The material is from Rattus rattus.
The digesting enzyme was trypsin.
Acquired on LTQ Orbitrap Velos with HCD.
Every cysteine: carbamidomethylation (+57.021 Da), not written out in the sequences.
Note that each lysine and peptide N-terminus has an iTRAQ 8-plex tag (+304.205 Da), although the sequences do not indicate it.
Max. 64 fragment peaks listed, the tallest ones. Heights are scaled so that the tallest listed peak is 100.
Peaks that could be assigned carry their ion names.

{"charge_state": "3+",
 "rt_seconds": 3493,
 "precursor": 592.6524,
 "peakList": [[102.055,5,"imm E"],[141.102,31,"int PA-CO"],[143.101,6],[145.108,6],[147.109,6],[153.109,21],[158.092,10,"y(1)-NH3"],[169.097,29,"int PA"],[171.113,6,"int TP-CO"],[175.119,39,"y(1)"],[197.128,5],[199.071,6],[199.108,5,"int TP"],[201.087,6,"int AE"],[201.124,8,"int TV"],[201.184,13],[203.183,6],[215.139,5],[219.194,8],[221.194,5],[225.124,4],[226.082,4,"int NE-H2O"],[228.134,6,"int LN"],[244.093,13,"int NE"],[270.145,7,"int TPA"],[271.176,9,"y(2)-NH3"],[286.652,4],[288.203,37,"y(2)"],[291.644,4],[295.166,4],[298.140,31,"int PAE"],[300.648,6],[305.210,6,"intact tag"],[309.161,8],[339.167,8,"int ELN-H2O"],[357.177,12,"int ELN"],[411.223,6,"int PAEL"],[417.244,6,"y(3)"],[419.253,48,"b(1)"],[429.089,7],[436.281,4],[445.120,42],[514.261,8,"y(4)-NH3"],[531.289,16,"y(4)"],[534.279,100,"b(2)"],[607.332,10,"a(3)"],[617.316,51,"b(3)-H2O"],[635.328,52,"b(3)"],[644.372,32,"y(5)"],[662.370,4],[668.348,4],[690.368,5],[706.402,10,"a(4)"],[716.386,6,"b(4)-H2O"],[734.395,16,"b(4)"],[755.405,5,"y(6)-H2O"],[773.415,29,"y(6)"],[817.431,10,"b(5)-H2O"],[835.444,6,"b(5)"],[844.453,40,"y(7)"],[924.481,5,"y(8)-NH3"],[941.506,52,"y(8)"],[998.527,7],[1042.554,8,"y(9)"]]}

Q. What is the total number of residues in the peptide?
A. Residue count: 13.

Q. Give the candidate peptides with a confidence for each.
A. NDTVTPAELNELR (confident, 99%)

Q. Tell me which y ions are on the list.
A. y1, y2, y3, y4, y5, y6, y7, y8 and y9.

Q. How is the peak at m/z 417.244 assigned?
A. The peak at m/z 417.244 comes from y(3), that is, the last 3 residues (ELR), charge 1+.